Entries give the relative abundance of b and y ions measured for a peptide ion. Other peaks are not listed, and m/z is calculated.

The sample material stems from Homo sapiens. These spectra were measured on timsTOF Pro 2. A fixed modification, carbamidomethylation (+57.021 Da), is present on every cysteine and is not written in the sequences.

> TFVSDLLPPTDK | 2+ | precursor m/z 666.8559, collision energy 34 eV
249.123	57	b(2)+
348.192	39	b(3)+
435.224	27	b(4)+
460.240	43	y(4)+
550.251	42	b(5)+
557.293	100	y(5)+
670.377	31	y(6)+
776.419	29	b(7)+
783.461	23	y(7)+
873.472	51	b(8)+
898.488	39	y(8)+
985.520	29	y(9)+

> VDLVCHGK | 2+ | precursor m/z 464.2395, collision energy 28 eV
204.134	35	y(2)+
215.103	42	b(2)+
328.187	33	b(3)+
341.193	48	y(3)+
427.255	23	b(4)+
501.224	63	y(4)+
600.292	100	y(5)+
713.376	40	y(6)+
781.366	24	b(7)+
828.403	78	y(7)+

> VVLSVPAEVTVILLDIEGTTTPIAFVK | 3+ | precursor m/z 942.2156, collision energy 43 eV
312.228	100	b(3)+
393.250	58	y(3)+
399.260	65	b(4)+
498.329	80	b(5)+
674.424	45	y(6)+
775.471	84	y(7)+
795.461	24	b(8)+
876.519	42	y(8)+
977.567	85	y(9)+
1034.588	45	y(10)+
1163.631	49	y(11)+

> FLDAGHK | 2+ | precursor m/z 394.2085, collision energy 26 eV
261.160	18	b(2)+
284.172	29	y(2)+
341.193	25	y(3)+
376.187	20	b(3)+
412.230	31	y(4)+
527.257	100	y(5)+
640.341	54	y(6)+
641.304	3	b(6)+

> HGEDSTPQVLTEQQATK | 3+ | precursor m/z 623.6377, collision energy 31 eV
319.198	9	y(3)+
324.130	60	b(3)+
362.648	54	b(7)++
426.678	43	b(8)++
439.157	29	b(4)+
447.256	28	y(4)+
459.748	39	y(8)++
476.212	48	b(9)++
526.189	9	b(5)+
532.754	57	b(10)++
575.315	29	y(5)+
621.838	67	y(11)++
627.237	100	b(6)+
672.362	18	y(12)++
704.357	34	y(6)+
724.290	48	b(7)+
805.405	32	y(7)+
852.348	52	b(8)+
918.489	18	y(8)+
951.417	48	b(9)+
1017.557	18	y(9)+
1242.669	10	y(11)+

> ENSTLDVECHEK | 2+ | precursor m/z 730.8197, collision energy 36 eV
244.093	38	b(2)+
331.125	53	b(3)+
413.214	87	y(3)+
432.173	35	b(4)+
545.257	18	b(5)+
573.245	81	y(4)+
660.284	18	b(6)+
702.288	76	y(5)+
801.356	100	y(6)+
916.383	37	y(7)+
1029.467	51	y(8)+
1130.515	60	y(9)+
1217.547	15	y(10)+

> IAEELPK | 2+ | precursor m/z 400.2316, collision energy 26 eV
244.166	34	y(2)+
357.250	35	y(3)+
443.214	24	b(4)+
486.292	19	y(4)+
556.298	11	b(5)+
615.335	33	y(5)+
686.372	100	y(6)+